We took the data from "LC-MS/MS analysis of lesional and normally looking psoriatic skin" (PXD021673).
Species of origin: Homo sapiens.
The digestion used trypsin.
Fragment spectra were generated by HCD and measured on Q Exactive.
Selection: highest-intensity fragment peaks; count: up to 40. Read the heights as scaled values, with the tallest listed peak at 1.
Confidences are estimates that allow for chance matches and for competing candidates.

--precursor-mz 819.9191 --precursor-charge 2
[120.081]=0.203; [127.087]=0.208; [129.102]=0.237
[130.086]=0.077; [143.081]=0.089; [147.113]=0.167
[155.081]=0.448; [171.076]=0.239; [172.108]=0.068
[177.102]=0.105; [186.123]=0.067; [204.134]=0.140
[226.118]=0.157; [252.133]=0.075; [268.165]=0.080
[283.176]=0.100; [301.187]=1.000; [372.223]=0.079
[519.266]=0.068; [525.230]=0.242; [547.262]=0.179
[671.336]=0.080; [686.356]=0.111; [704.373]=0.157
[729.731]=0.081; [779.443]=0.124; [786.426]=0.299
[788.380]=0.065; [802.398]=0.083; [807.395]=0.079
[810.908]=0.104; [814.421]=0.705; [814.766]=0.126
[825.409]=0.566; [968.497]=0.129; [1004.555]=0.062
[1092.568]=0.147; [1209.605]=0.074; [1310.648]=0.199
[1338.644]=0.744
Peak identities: y1 +K = 147.113, y2 +G = 204.134, y3 +P = 301.187, y7 = 671.336, y9 +PG = 825.409, y12 +PGL = 1092.568, b5 = 547.262, b8 +PGL = 814.421, b10 +PG = 968.497, b13 +PSG = 1209.605, b14 +E = 1338.644, y1-18 = 129.102, y1-17 = 130.086, y2-18 = 186.123, y3-18 = 283.176, y9-18 = 807.395, a5 = 519.266, a8 = 786.426, a14 = 1310.648, prec-18(2+) = 810.908, internal-PG-28 = 127.087, internal-PG = 155.081, internal-PGP = 252.133, internal-PGL = 268.165, internal-PGPSGE = 525.230, F immonium = 120.081
Top candidate: GERGFPGLPGPSGEPGK
Match probability: 90%
Next best: none close
Mass error: +4.6 ppm | Intensity explained: 81% | Neutral mass: 1637.824 Da | Residues whose order the peaks leave open: G1-F5, P6-L8, P9-G10, P11-G13